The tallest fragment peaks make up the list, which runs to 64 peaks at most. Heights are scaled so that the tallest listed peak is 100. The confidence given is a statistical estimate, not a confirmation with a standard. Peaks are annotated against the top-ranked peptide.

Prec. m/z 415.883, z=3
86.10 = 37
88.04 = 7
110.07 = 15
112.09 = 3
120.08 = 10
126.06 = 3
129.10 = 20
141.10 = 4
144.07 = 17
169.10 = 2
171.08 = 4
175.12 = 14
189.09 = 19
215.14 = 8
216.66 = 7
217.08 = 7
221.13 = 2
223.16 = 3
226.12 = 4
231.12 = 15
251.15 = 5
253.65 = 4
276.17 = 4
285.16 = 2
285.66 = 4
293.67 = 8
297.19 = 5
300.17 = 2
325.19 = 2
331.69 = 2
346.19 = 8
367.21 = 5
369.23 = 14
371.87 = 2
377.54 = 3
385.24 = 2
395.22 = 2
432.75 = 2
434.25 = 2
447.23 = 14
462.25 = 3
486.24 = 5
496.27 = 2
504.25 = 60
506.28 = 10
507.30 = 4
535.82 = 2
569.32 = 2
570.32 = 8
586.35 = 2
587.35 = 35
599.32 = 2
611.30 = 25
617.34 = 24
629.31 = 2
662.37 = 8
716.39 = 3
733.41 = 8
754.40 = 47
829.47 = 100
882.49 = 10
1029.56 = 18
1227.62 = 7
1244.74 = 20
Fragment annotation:
mz,ion
86.10,imm(L/I)
88.04,a1+
110.07,imm(H)
112.09,imm(R-NH3)
120.08,imm(F)
175.12,y1+
189.09,a2+
217.08,b2+
223.16,internal HL-CO
251.15,internal HL
276.17,internal FK
300.17,y6-H2O++
346.19,y3+
377.54,y10+++
432.75,y8-H2O++
447.23,y4+
486.24,y5-H2O+
504.25,y5+
599.32,y6-H2O+
611.30,b5-H2O+
617.34,y6+
629.31,b5+
754.40,y7+
882.49,y8+
1029.56,y9+
Interpretation: DTFKHLGTGNR (secure)
Chemical formula: C53H84N18O17; Calculated mass: 1244.6262 Da; Matched intensity: 50%; Backbone bonds with an ion: 9 of 10; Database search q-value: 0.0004; Precursor neutral mass: 1244.627 Da; Residues the ladder does not order: G9-N10

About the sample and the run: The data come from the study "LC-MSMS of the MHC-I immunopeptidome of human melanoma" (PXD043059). Species of origin: Homo sapiens. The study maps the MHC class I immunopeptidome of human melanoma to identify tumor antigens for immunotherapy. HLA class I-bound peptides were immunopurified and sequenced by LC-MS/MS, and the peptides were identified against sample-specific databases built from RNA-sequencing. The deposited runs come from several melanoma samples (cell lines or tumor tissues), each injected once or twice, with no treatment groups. Sample details: extract: MHC class I immunoprecipitated peptides. Enzyme: none (no digestion step). Acquisition instrument: orbitrap.